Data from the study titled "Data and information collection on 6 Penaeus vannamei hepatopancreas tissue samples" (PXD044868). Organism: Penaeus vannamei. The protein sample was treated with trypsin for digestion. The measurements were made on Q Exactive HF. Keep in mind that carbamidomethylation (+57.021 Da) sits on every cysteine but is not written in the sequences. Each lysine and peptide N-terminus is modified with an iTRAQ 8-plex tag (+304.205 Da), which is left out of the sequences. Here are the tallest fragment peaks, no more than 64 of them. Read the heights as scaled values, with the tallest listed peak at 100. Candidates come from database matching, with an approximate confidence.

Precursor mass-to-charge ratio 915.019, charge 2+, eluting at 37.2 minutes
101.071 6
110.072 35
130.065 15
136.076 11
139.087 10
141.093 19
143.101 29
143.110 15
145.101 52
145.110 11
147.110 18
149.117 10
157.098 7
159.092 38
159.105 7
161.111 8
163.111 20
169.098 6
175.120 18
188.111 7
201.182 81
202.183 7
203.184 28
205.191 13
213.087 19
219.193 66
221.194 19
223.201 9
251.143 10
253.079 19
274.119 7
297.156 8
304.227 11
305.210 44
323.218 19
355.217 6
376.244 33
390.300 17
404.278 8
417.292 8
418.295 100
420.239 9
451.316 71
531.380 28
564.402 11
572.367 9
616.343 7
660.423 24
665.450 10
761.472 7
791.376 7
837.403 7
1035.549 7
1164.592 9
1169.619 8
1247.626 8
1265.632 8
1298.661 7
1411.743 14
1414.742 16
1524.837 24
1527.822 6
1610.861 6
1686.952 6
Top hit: ILETCNETIK - 0.99
Molecular formula: C65[13C]14H137N19[15N]2O25S | Share of listed intensity explained: 28% | Backbone bonds with an ion: 8 of 9 | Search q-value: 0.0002
Interpreted peaks: a1 390.30; b1 418.30; y1 451.32; b2 531.38; y2 564.40; b3 660.42; y3 665.45; b4 761.47; b6 1035.55; b7 1164.59; y7 1169.62; b8-18 1247.63; b8 1265.63; y8 1298.66; y9 1411.74